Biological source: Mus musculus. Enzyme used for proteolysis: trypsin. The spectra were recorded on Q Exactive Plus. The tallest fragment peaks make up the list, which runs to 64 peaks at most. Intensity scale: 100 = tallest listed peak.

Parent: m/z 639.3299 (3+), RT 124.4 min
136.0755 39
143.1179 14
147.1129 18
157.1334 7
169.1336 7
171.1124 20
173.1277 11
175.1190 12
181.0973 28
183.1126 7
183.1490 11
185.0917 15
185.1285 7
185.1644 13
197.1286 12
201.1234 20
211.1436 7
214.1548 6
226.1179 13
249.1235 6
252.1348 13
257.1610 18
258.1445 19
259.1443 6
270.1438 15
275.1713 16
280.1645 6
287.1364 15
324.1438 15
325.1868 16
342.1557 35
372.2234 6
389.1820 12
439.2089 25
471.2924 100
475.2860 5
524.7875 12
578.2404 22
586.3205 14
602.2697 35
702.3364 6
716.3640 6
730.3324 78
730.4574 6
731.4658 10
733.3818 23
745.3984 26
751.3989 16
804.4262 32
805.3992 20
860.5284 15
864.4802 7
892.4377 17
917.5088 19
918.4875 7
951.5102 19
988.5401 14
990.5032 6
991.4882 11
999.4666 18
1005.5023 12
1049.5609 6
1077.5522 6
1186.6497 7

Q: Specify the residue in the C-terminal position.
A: K = lysine.

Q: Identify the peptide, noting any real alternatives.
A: HGFPYQPTALAFDPVQK
Assignment confidence: 99%

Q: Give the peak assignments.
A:
- y1, 147.1129
- y2, 275.1713
- y4, 471.2924
- y5, 586.3205
- y6, 733.3818
- y7, 804.4262
- y8, 917.5088
- y9, 988.5401
- y11, 1186.6497
- b3, 342.1557
- b4, 439.2089
- b5, 602.2697
- b6, 730.3324
- b9, 999.4666
- y2-H2O, 257.1610
- y2-NH3, 258.1445
- y6-NH3, 716.3640
- b3-H2O, 324.1438
- a6, 702.3364
- internal AL-CO, 157.1334
- internal PV-CO, 169.1336
- internal AL, 185.1285
- internal PV, 197.1286
- internal QP, 226.1179
- internal PTA-H2O, 252.1348
- internal PTA, 270.1438
- internal PVQ, 325.1868
- internal PYQ, 389.1820
- imm(Y), 136.0755
Apparently also in the isolation window: LDPSIFESLQK [z=2] - y4 475.2860, y6 751.3989, y7 864.4802, y8 951.5102